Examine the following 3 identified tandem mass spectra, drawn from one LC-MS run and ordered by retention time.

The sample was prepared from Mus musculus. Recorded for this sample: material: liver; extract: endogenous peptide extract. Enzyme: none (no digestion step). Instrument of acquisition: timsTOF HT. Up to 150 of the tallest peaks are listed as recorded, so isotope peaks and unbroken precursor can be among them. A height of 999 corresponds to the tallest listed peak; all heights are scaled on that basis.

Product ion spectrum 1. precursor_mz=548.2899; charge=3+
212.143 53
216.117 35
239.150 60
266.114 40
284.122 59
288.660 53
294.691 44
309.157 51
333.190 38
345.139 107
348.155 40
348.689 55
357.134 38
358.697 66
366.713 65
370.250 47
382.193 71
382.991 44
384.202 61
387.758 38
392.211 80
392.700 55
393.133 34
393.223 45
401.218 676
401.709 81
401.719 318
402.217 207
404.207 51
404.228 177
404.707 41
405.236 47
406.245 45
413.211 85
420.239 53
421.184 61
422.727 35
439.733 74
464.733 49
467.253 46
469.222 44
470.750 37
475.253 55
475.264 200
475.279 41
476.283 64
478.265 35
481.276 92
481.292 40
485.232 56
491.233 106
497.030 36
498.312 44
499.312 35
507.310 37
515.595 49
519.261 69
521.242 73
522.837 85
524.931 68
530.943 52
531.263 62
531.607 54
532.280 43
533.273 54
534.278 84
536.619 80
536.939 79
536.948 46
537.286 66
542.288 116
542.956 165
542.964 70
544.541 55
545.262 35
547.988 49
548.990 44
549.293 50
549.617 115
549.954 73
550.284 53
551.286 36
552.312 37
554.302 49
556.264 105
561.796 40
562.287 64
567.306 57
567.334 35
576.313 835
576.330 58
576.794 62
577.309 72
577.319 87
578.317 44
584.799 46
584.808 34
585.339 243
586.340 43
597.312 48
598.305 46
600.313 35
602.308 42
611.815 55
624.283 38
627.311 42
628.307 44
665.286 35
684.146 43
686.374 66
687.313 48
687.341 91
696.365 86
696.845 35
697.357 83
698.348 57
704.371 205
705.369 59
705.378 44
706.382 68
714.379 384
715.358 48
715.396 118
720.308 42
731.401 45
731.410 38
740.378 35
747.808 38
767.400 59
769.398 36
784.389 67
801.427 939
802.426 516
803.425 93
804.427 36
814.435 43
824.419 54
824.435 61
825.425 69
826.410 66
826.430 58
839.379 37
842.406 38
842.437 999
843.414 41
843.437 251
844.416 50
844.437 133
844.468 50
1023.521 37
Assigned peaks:
  333.190 y3
  404.228 y4
  475.264 y5
  576.313 y6
  288.660 y6^2
  704.371 y7
  801.427 y8
  401.218 y8^2
  370.250 b3
  498.312 b4
  585.339 b5
  714.379 b6
  842.437 b7
  534.278 b9^2
  584.799 b10^2
  769.398 b14^2
  686.374 y7-H2O
  687.341 y7-NH3
  784.389 y8-NH3
  392.211 y8-H2O^2
  392.700 y8-NH3^2
  628.307 y12-H2O^2
  239.150 b2-H2O
  481.276 b4-NH3
  567.334 b5-H2O
  696.365 b6-H2O
  697.357 b6-NH3
  348.689 b6-H2O^2
  824.419 b7-H2O
  825.425 b7-NH3
  413.211 b7-NH3^2
  611.815 b11-NH3^2
  542.288 precursor-H2O^3
  401.719 y8^2 iso1
  402.217 y8^2 iso2
  586.340 b5 iso1
  705.369 y7 iso1
  705.378 y7 iso1
  802.426 y8 iso1
  803.425 y8 iso2
  804.427 y8 iso3
  826.430 b7-NH3 iso1
  843.437 b7 iso1
  844.437 b7 iso2
Sequence: KQLQSEQPQTAAARS - secure, 99%
Precursor mass error: +2.7 ppm
Bond coverage: 11 of 14
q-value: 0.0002

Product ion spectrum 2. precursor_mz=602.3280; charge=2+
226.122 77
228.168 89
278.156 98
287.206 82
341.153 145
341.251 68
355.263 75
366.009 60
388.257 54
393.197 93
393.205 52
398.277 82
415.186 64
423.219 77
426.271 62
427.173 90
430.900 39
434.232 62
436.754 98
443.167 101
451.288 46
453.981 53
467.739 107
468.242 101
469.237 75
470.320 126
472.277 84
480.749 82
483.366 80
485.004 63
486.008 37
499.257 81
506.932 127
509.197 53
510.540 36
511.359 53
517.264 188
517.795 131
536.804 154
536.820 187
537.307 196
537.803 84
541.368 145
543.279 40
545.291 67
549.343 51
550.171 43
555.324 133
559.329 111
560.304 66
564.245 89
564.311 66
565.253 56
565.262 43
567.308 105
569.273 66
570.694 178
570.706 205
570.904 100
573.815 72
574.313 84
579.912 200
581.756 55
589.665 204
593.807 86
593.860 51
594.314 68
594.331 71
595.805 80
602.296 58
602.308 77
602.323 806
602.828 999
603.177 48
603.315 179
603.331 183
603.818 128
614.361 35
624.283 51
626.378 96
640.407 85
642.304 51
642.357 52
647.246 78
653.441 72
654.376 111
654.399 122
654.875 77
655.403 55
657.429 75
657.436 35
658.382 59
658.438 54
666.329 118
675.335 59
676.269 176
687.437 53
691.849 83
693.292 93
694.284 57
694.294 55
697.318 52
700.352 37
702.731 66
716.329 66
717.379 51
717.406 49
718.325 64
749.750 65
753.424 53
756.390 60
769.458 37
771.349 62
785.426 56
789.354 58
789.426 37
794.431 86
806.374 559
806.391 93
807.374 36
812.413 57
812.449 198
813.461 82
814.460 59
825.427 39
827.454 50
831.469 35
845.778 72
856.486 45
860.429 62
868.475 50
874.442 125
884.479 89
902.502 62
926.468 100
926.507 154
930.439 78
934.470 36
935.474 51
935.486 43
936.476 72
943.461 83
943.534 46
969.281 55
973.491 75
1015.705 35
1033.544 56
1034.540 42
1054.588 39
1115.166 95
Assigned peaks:
  278.156 y2
  564.245 y5
  693.292 y6
  806.374 y7
  934.470 y8
  467.739 y8^2
  1033.544 y9
  517.264 y9^2
  398.277 b4
  511.359 b5
  640.407 b6
  812.449 b8
  926.507 b9
  1054.588 b10
  676.269 y6-NH3
  789.354 y7-NH3
  794.431 b8-H2O
  483.366 a5
  593.807 precursor-NH3^2
  602.323 precursor^2
  415.186 LEGD internal
  468.242 y8^2 iso1
  565.253 y5 iso1
  594.314 precursor-NH3^2 iso1
  602.828 precursor^2 iso1
  603.331 precursor^2 iso2
  694.294 y6 iso1
  807.374 y7 iso1
  1034.540 y9 iso1
Sequence: AVVKLEGDNKM - secure, 99%
Precursor mass error: +7.1 ppm
Bond coverage: 8 of 10
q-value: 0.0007

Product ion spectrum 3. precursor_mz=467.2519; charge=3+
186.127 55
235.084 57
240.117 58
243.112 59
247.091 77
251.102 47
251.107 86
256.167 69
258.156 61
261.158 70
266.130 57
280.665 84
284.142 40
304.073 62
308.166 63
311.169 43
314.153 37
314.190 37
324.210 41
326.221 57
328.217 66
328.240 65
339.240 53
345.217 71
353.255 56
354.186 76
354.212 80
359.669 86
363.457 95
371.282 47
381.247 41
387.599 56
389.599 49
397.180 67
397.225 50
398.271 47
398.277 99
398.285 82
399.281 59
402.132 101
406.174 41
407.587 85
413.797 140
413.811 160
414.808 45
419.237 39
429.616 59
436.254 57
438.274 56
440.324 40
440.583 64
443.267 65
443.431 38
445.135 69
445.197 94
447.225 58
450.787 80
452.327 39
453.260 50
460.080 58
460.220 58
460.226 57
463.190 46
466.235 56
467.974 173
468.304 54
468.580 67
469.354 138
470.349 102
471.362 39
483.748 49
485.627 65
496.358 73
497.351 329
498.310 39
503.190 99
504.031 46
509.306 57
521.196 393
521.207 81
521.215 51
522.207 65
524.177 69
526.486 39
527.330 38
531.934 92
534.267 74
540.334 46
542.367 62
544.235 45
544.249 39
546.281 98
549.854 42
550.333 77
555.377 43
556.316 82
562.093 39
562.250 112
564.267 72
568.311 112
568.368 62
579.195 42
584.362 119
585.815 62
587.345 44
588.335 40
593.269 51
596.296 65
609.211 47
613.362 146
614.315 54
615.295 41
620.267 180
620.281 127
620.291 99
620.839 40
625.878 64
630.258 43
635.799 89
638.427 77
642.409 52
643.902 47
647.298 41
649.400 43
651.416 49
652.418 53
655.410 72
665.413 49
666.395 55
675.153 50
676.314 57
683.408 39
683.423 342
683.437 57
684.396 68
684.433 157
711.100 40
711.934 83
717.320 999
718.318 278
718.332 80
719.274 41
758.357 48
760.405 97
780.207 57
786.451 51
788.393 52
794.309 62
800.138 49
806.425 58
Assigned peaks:
  243.112 y2
  406.174 y3
  521.196 y4
  620.267 y5
  717.320 y6
  186.127 b2
  398.277 b4
  497.351 b5
  683.423 b6
  503.190 y4-H2O
  381.247 b4-NH3
  665.413 b6-H2O
  666.395 b6-NH3
  614.315 b11-NH3^2
  469.354 a5
  440.324 KVLV internal
  498.310 VLVW internal
  562.250 PVDYS internal
  684.433 b6 iso1
  718.318 y6 iso1
Sequence: GKVLVWPVDYSH - secure, 99%
Precursor mass error: +3.1 ppm
Bond coverage: 8 of 11
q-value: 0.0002